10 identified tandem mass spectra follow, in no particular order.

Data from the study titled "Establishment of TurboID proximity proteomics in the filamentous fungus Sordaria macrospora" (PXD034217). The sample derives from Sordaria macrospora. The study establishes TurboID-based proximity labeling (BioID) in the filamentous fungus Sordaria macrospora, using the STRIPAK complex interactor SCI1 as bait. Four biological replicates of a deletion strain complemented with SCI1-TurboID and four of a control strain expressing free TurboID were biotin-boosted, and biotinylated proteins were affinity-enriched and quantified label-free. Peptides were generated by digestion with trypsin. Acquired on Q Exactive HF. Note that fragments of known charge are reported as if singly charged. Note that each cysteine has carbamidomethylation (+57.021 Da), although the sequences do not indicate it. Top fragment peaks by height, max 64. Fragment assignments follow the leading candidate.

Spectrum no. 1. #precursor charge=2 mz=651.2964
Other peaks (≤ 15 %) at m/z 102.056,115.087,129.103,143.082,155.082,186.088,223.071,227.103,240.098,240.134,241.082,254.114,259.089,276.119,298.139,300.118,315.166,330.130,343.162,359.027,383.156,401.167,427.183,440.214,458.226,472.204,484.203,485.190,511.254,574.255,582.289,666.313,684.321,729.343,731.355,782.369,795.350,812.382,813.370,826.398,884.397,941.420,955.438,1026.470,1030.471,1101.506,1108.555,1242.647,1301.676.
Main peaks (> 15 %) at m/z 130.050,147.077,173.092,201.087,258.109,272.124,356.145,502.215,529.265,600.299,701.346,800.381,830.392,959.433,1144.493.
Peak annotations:
147.08  y1
276.12  y2
502.22  y4
701.35  y6
830.39  y7
959.43  y8
1030.47  y9
1101.51  y10
201.09  b2
272.12  b3
343.16  b4
472.20  b5
729.34  b7
800.38  b8
1026.47  b10
130.05  y1-17
258.11  y2-18
259.09  y2-17
484.20  y4-18
485.19  y4-17
684.32  y6-17
812.38  y7-18
813.37  y7-17
941.42  y8-18
254.11  b3-18
782.37  b8-18
440.21  b9-18^2+
173.09  a2
315.17  a4
115.09  int. AA-28
143.08  int. AA
227.10  int. PE
298.14  int. APE
330.13  int. AEE
356.15  int. PEE
401.17  int. EAAE
427.18  int. APEE
458.23  int. AEEK
102.06  imm. E
Likeliest peptide: AEAAEEKAPEEQ [high, 99%]
Modified residues: none
Elemental formula: C53H84N14O24

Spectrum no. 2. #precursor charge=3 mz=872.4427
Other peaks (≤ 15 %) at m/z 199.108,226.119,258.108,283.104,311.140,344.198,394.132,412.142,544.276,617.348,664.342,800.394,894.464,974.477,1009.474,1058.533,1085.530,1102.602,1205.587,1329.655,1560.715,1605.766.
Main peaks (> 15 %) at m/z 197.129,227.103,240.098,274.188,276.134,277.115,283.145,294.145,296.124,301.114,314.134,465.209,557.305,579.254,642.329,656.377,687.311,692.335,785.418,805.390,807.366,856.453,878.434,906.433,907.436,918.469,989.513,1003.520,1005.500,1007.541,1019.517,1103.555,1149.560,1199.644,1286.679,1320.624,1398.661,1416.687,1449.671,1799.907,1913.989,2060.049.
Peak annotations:
274.19  y2
557.31  y5
656.38  y6
785.42  y7
856.45  y8
1003.52  y9
1102.60  y10
1199.64  y11
1286.68  y12
642.33  b5
805.39  b6
918.47  b7
989.51  b8
1103.56  b9
1329.66  b11
1416.69  b12
1398.66  b12-18
907.44  b16-17^2+
197.13  int. PV
199.11  int. PE-28
227.10  int. PE
296.12  int. PES-18
314.13  int. PES
344.20  int. PVF
544.28  int. PVFAE
Likeliest peptide: LLYHDYLANPESPVFAEVPGEVR [high, 99%]
Modified residues: none
Elemental formula: C121H179N29O36

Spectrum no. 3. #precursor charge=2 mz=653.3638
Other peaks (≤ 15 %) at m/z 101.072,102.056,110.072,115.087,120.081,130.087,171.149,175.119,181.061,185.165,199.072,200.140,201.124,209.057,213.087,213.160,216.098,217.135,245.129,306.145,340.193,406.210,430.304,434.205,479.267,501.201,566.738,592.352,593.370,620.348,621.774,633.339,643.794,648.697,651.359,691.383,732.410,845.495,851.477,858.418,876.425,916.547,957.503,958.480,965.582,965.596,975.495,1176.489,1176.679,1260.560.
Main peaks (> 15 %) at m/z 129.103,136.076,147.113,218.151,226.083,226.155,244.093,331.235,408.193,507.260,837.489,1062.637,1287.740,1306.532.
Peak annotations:
147.11  y1
218.15  y2
331.24  y3
430.30  y4
593.37  y5
837.49  y7
965.58  y8
1062.64  y9
1176.68  y10
244.09  b2
876.43  b7
975.50  b8
129.10  y1-18
130.09  y1-17
200.14  y2-18
201.12  y2-17
226.08  b2-18
858.42  b7-18
102.06  a1
216.10  a2
185.17  int. VL-28
213.16  int. VL
217.14  int. PF-28
226.16  int. PK
245.13  int. PF
408.19  int. PFY
507.26  int. PFYV
620.35  int. PFYVL
633.34  int. PKPFY
691.38  int. PFYVLA
732.41  int. PKPFYV
120.08  imm. F
136.08  imm. Y
Likeliest peptide: ENPKPFYVLAK [high, 99%]
Modified residues: none
Elemental formula: C63H96N14O16

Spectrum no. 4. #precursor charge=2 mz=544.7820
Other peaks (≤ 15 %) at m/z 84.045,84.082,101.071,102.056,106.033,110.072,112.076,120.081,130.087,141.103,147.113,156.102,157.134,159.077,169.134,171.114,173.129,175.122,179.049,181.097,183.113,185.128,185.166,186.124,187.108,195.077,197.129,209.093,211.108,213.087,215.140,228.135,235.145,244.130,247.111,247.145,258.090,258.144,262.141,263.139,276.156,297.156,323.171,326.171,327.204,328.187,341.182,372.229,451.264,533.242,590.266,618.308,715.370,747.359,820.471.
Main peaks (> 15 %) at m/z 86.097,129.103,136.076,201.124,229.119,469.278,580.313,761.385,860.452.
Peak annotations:
147.11  y1
618.31  y6
747.36  y7
860.45  y8
229.12  b2
129.10  y1-18
130.09  y1-17
186.12  y2-18
187.11  y2-17
244.13  y3-17
211.11  b2-18
102.06  a1
201.12  a2
84.05  imm. E-18
84.08  imm. K-17
86.10  imm. L/I
Likeliest peptide: EVIEDIEGGK [fairly high, 90%]
Modified residues: none
Elemental formula: C46H77N11O19

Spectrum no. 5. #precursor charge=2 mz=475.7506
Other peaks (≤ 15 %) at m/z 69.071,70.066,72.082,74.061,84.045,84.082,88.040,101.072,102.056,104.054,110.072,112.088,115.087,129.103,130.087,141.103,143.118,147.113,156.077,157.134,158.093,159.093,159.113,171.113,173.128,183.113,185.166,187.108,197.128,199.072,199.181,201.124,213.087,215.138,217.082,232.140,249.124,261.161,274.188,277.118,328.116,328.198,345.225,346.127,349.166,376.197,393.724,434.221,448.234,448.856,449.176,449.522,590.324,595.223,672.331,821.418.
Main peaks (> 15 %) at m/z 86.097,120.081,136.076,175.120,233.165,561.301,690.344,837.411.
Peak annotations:
175.12  y1
232.14  y2
345.23  y3
561.30  y5
690.34  y6
837.41  y7
261.16  b2
158.09  y1-17
328.20  y3-17
672.33  y6-18
233.17  a2
143.12  int. IG-28
171.11  int. IG
199.07  int. ES-18
217.08  int. ES
249.12  int. FE-28
277.12  int. FE
328.12  int. ESE-18
346.13  int. ESE
84.05  imm. E-18
86.10  imm. L/I
102.06  imm. E
112.09  imm. R-17
120.08  imm. F
Likeliest peptide: IFESEIGR [high, 98%]
Modified residues: none
Elemental formula: C42H67N11O14

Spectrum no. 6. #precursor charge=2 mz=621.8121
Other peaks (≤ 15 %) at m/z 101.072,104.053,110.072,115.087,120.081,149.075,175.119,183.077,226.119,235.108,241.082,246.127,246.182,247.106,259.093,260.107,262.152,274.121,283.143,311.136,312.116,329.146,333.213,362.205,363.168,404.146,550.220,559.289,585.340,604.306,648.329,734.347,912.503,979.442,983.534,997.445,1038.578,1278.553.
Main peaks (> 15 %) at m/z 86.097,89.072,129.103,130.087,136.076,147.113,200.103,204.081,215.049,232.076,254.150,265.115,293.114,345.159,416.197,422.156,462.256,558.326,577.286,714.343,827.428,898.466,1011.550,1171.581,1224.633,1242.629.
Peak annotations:
147.11  y1
246.18  y2
333.21  y3
462.26  y4
577.29  y5
714.34  y6
827.43  y7
898.47  y8
1011.55  y9
1171.58  y10
232.08  b2
345.16  b3
416.20  b4
997.45  b9
129.10  y1-18
130.09  y1-17
648.33  b6-18
979.44  b9-18
204.08  a2
246.13  int. CL-28
274.12  int. CL
86.10  imm. L/I
110.07  imm. H
Likeliest peptide: ACLALHDESVK [high, 99%]
Modified residues: only the fixed ones
Elemental formula: C52H87N15O18S

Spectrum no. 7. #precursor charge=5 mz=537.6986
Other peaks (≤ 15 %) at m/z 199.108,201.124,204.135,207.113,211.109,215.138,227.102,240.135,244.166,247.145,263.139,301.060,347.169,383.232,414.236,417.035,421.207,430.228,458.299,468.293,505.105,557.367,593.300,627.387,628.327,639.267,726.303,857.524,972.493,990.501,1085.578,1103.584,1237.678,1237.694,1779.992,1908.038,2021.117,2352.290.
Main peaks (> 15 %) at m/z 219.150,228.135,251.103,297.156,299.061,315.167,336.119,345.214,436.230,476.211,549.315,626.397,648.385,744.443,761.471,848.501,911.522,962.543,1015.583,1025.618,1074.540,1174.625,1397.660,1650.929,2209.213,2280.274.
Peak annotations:
468.29  y4
744.44  y6
857.52  y7
1025.62  y9
1237.69  y11
1650.93  y15
1908.04  y17
2021.12  y18
2209.21  y20
2280.27  y21
247.15  b2
911.52  y8-17
219.15  a2
414.24  int. KPTS
Likeliest peptide: VFSAATSLEKPTSKPDPAIYLHALK [fairly high, 90%]
Modified residues: none
Elemental formula: C124H198N30O36

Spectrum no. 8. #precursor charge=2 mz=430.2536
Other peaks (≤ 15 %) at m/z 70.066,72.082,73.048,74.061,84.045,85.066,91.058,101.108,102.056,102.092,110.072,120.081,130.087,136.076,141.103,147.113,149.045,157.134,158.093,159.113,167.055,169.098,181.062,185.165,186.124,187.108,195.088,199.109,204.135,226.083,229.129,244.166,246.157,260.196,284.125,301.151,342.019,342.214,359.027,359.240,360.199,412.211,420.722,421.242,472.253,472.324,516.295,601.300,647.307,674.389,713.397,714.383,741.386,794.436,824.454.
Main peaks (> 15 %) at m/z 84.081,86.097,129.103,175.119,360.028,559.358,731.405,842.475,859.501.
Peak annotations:
175.12  y1
246.16  y2
359.24  y3
472.32  y4
559.36  y5
674.39  y6
731.41  y7
186.12  b2
301.15  b3
158.09  y1-17
229.13  y2-17
342.21  y3-17
713.40  y7-18
714.38  y7-17
169.10  b2-17
284.13  b3-17
101.11  a1
859.50  p
84.08  imm. K-17
86.10  imm. L/I
Likeliest peptide: KGDSIIAR [high, 99%]
Modified residues: none
Elemental formula: C36H66N12O12

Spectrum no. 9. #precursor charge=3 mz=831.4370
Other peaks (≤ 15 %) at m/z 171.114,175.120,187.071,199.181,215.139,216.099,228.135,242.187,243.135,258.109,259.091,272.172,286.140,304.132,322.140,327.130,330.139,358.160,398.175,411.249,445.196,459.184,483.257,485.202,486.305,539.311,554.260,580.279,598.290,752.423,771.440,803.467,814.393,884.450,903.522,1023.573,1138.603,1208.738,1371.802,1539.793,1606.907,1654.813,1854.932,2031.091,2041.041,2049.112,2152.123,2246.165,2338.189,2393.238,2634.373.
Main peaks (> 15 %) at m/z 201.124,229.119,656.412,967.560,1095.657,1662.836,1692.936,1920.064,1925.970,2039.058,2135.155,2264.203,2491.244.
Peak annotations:
175.12  y1
272.17  y2
486.31  y4
656.41  y6
771.44  y7
967.56  y9
1095.66  y10
1208.74  y11
1371.80  y12
1692.94  y15
903.52  y16^2+
1920.06  y17
2135.16  y19
2264.20  y20
2393.24  y21
229.12  b2
358.16  b3
445.20  b4
2031.09  y18-17
201.12  a2
171.11  int. GI
215.14  int. IT
216.10  int. SQ
228.14  int. NI
242.19  int. LK
259.09  int. EE
286.14  int. DGI
304.13  int. SSF-18
322.14  int. SSF
398.18  int. SFY
459.18  int. ESQN
485.20  int. SSFY
Likeliest peptide: VEESQNISSFYLKPVDGITLPR [high, 99%]
Modified residues: none
Elemental formula: C112H178N28O36

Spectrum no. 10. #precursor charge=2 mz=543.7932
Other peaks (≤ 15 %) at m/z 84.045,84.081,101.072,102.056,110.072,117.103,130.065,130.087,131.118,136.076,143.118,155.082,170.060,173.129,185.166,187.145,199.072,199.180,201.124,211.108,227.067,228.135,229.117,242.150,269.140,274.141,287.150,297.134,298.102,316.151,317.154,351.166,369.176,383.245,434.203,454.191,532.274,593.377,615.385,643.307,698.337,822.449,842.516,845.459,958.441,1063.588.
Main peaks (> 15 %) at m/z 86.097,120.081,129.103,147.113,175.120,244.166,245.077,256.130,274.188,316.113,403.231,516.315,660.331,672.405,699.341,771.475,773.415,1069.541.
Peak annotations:
175.12  y1
274.19  y2
403.23  y3
516.32  y4
615.39  y5
672.41  y6
771.48  y7
842.52  y8
245.08  b2
316.11  b3
227.07  b2-18
298.10  b3-18
454.19  b5-18
102.06  a1
228.14  int. AVG
84.05  imm. E-18
86.10  imm. L/I
Likeliest peptide: EDAVGVLEVR [high, 99%]
Modified residues: none
Elemental formula: C46H79N13O17